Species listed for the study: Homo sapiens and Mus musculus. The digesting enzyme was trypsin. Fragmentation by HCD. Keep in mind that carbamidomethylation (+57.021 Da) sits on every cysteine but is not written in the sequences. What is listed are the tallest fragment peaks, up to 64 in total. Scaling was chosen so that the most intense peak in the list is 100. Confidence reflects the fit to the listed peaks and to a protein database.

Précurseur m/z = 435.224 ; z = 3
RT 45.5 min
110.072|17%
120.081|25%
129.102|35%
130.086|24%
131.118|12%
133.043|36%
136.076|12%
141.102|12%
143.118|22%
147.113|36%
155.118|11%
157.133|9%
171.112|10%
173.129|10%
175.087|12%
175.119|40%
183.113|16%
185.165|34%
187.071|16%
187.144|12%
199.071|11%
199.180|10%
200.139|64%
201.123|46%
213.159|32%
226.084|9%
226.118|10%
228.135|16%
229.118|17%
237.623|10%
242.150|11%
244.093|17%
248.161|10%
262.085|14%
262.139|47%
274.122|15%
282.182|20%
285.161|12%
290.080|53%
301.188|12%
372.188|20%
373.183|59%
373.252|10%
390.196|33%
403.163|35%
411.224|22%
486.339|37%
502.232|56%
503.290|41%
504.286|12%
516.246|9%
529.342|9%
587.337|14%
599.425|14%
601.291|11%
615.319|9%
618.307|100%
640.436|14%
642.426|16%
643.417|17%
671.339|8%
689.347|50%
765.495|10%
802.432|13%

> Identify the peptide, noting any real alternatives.
1) VLCELADLQDK [near certain, 99%]

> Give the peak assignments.
129.10 -> y1-H2O, 130.09 -> y1-NH3, 133.04 -> imm(C(cam)), 147.11 -> y1, 185.17 -> a2, 213.16 -> b2, 262.14 -> y2, 372.19 -> y3-H2O, 390.20 -> y3, 403.16 -> int(LCE), 502.23 -> b4, 516.25 -> int(LCEL), 601.29 -> y5-NH3, 615.32 -> b5, 618.31 -> y5, 671.34 -> y6-H2O, 689.35 -> y6, 802.43 -> y7

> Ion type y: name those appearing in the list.
y1, y2, y3, y5, y6 and y7.

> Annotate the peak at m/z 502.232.
That's b4 at m/z 502.232, in other words the first 4 residues (VLCE), charge 1+.

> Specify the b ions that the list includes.
b2, b4 and b5.

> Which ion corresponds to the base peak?
The ion at m/z 618.307 is y5, corresponding to the last 5 residues (DLQDK), charge 1+.